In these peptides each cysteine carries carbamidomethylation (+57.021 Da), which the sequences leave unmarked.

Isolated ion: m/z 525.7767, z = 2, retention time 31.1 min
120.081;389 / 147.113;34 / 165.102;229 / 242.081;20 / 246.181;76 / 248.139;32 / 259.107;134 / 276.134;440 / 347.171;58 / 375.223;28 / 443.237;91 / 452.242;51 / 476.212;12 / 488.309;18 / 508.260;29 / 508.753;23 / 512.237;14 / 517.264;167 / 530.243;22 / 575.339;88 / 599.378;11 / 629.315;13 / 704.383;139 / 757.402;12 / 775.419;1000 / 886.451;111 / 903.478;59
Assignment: FQAESLEVK
How sure: confident
Runners-up: none in contention
PTMs: none | Molecular formula: C47H75N11O16 | Theoretical neutral mass: 1049.5393 Da | Precursor error: -0.5 ppm | Matched intensity: 89% | Bonds covered: 8 of 8 | Precursor neutral mass: 1049.539 Da | Order not fixed by the main ion series: none
Peak annotations:
mz,ion
120.081,imm F
147.113,y1
246.181,y2
248.139,a2
259.107,b2-NH3
276.134,b2
347.171,b3
375.223,y3
443.237,y8-H2O²⁺
452.242,y8²⁺
476.212,b4
488.309,y4
517.264,p-NH3²⁺
575.339,y5
704.383,y6
757.402,y7-H2O
775.419,y7
886.451,y8-NH3
903.478,y8

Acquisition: Conditions of this sample: run type: standard. The peptide ions were fragmented by HCD. Sample: chemically synthesised peptides.